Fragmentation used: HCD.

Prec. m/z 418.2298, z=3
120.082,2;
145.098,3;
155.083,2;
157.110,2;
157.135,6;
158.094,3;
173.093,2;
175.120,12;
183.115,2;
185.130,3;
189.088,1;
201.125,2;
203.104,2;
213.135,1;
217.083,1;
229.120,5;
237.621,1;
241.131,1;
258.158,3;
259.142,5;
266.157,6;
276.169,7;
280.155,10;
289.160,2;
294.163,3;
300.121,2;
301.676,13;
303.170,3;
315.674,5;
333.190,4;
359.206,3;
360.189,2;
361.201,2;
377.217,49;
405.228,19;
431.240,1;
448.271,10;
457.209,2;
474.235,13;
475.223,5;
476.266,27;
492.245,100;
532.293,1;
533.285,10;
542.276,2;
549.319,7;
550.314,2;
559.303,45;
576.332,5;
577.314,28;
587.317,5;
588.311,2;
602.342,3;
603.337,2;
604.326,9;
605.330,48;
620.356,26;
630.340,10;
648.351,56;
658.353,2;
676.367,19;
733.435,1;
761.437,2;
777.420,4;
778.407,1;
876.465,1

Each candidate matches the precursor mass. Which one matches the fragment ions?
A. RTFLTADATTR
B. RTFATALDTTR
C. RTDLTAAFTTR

Candidate B. b and y ion matches: 6 for A, 16 for B and 8 for C.

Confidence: confident
Peak labels: imm F 120.08, int AT-CO 145.10, int AT-H2O 155.08, y1-H2O 157.11, int AL-CO 157.14, y1-NH3 158.09, int AT 173.09, y1 175.12, int AL 185.13, int DT-CO 189.09, int LD-CO 201.13, int TT 203.10, int DT 217.08, int LD 229.12, y4-H2O 2+ 237.62, b2-NH3 241.13, b2 258.16, y2-NH3 259.14, y2 276.17, b5-H2O 2+ 280.16, b5 2+ 289.16, y5-H2O 2+ 294.16, y5 2+ 303.17, b6-H2O 2+ 315.67, y3-H2O 359.21, y3-NH3 360.19, y3 377.22, b3 405.23, a4 448.27, y4-H2O 474.24, y4-NH3 475.22, b4 476.27, y4 492.25, a5 549.32, b5-H2O 559.30, b5 577.31, y5-H2O 587.32, y5 605.33, a6 620.36, b6-H2O 630.34, b6 648.35, y6-H2O 658.35, y6 676.37, b7 761.44, y7 777.42, b8 876.47